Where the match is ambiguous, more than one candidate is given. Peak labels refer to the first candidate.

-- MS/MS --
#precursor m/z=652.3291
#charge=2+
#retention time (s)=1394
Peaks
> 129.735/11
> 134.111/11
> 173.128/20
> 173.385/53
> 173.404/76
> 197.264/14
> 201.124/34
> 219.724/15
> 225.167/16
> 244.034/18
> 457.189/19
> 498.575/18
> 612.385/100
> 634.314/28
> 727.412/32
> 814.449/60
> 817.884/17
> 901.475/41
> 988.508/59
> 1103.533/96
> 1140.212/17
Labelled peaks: y6 (612.385) | y7 +D (727.412) | y8 +S (814.449) | y9 +S (901.475) | y10 +S (988.508) | y11 +D (1103.533) | b2 +VT (201.124) | a2 (173.128)
Leading candidate: VTDSSSDPVAAVR (prob. 0.99)
Elemental formula: C53H90N16O22; Calculated mass: 1302.6416 Da; Explained intensity: 59%; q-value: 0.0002; Taxon: Ferrimicrobium acidiphilum; Measured neutral mass: 1302.644 Da; Peptide ends: one end was not made by the enzyme; Residues whose order the peaks leave open: V1-T2, P8-R13

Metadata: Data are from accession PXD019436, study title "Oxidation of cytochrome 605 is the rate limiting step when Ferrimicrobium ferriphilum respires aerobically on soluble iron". Sample organism: Ferrimicrobium acidiphilum DSM 19497. Recorded for this sample: run type: fraction series; strain: DSM 19497; material: cells; fraction: basic reverse phase fraction 04. Proteins were subjected to digestion with trypsin. Note that the data were acquired on Orbitrap Fusion with HCD fragmentation.